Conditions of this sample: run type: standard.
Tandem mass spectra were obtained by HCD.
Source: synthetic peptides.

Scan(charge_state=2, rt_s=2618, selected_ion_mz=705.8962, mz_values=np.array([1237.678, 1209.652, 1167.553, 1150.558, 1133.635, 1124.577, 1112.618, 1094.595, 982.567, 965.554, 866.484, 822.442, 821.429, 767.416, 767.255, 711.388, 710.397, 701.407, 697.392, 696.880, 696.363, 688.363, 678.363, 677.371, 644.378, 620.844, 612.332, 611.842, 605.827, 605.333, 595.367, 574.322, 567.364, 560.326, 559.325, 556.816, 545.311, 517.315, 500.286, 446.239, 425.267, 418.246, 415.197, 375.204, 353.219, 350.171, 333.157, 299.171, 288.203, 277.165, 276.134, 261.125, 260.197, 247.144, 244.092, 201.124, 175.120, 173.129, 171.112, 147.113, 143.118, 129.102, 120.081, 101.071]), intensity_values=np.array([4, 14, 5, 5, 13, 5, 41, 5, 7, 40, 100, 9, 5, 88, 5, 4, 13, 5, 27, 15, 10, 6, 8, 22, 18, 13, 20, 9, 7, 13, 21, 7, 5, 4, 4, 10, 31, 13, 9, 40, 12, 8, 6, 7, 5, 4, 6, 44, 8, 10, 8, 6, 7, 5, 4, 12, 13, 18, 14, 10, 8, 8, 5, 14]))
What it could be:
- GLQFVVGDGLHLR - confident
Modified residues: none; Formula: C64H103N19O17; Neutral mass: 1409.778 Da; Order not shown by the fragments: G1-L2, G9-L10
Ion assignments: y8 (866.484), y7 (767.416), b3 (299.171), y10 (1112.618), y9 (965.554), b4 (446.239), b5 (545.311), precursor-NH3^2 (697.392), y5 (595.367), y11-NH3^2 (612.332), b6 (644.378), precursor-H2O^2 (696.880), b2 (171.112), imm Q (101.071), a5 (517.315), y11^2 (620.844), y1 (175.120), y6 (710.397), y3 (425.267), y10^2 (556.816), y11-H2O^2 (611.842), a2 (143.118), int(QF) (276.134), a4 (418.246), y2 (288.203), y7-H2O^2 (375.204), imm F (120.081), b7 (701.407), y10-H2O (1094.595), int(FV) (247.144)